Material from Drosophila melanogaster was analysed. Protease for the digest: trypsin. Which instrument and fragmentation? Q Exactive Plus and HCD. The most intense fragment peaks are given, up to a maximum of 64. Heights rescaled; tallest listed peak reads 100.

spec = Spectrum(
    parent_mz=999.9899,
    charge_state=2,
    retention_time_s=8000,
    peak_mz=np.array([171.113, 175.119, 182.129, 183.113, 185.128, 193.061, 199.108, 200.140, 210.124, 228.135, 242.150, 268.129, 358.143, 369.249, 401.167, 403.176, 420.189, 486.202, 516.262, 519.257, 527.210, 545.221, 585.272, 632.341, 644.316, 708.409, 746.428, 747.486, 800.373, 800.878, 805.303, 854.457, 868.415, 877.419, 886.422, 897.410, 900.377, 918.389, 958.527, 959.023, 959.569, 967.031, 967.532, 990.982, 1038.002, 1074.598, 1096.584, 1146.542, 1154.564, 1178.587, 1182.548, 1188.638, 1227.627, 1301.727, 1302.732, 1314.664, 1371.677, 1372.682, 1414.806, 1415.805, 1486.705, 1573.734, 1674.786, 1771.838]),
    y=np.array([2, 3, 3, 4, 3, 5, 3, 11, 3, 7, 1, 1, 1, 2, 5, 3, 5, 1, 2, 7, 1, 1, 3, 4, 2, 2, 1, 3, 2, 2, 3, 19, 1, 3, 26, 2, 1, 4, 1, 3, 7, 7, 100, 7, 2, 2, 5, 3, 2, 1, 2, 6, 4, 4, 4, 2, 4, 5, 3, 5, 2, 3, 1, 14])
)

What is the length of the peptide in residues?
Residues: 17.

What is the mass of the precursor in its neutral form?
1997.965 Da; that is (m/z − 1.00728) times 2.

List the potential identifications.
* QVPTSDGSMELPIQIC(+125.05)R (0.99)

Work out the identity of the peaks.
171.113 internal PT-CO; 175.119 y1+; 199.108 internal PT; 200.140 a2+; 210.124 b2-H2O+; 228.135 b2+; 242.150 internal IQ; 401.167 internal PTSD; 403.176 y2+; 516.262 y3+; 545.221 internal PTSDGS; 644.316 y4+; 854.457 y6+; 877.419 y15-H2O++; 886.422 y15++; 967.532 y7+; 990.982 parent-H2O++; 1096.584 y8+; 1227.627 y9+; 1314.664 y10+; 1371.677 y11+; 1372.682 y11+ isotope; 1486.705 y12+; 1573.734 y13+; 1674.786 y14+; 1771.838 y15+

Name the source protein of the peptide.
GTPase-GDP dissociation stimulator vimar (vimar, A1Z6S7), residues 95 to 111.

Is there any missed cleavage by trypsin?
There are none.

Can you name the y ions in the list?
y1, y2, y3, y4, y6, y7, y8, y9, y10, y11, y12, y13, y14 and y15.